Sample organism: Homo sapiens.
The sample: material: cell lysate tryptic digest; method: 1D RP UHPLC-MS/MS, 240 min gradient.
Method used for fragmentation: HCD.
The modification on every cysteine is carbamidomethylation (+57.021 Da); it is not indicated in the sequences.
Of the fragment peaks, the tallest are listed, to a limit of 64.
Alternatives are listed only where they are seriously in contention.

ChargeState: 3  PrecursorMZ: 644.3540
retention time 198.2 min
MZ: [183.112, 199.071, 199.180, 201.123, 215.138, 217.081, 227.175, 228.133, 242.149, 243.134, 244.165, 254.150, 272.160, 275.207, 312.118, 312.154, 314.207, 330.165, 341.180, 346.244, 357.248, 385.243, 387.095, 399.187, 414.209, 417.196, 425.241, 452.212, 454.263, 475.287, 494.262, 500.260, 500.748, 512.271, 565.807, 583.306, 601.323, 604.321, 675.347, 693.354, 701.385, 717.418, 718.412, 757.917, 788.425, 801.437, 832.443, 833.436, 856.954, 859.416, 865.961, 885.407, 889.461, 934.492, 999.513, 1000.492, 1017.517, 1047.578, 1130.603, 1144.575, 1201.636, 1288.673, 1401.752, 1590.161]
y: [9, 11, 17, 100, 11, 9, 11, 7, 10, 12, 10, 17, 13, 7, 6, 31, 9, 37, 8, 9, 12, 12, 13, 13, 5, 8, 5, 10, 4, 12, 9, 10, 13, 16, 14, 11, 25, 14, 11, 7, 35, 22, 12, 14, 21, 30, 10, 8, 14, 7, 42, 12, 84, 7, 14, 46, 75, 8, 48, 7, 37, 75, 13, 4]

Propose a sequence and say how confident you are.
SLESLISAIQGDIEEAKK (99%)

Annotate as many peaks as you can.
m/z 275.207: y(2)
m/z 346.244: y(3)
m/z 475.287: y(4)
m/z 604.321: y(5)
m/z 717.418: y(6)
m/z 832.443: y(7)
m/z 889.461: y(8)
m/z 1017.517: y(9)
m/z 1130.603: y(10)
m/z 565.807: y(10)++
m/z 1201.636: y(11)
m/z 601.323: y(11)++
m/z 1288.673: y(12)
m/z 1401.752: y(13)
m/z 701.385: y(13)++
m/z 757.917: y(14)++
m/z 865.961: y(16)++
m/z 201.123: b(2)
m/z 330.165: b(3)
m/z 417.196: b(4)
m/z 801.437: b(8)
m/z 999.513: y(9)-H2O
m/z 1000.492: y(9)-NH3
m/z 500.260: y(9)-H2O++
m/z 500.748: y(9)-NH3++
m/z 856.954: y(16)-H2O++
m/z 183.112: b(2)-H2O
m/z 312.154: b(3)-H2O
m/z 399.187: b(4)-H2O
m/z 512.271: b(5)-H2O
m/z 199.071: int ES-H2O
m/z 199.180: int LI-CO
m/z 215.138: int LE-CO
m/z 217.081: int ES
m/z 227.175: int LI
m/z 242.149: int IQ
m/z 243.134: int LE
m/z 254.150: int ISA-H2O
m/z 272.160: int ISA
m/z 314.207: int SLI
m/z 385.243: int LISA

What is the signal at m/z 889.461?
The ion observed at m/z 889.461 is y(8). It represents the last 8 residues (GDIEEAKK), charge 1+.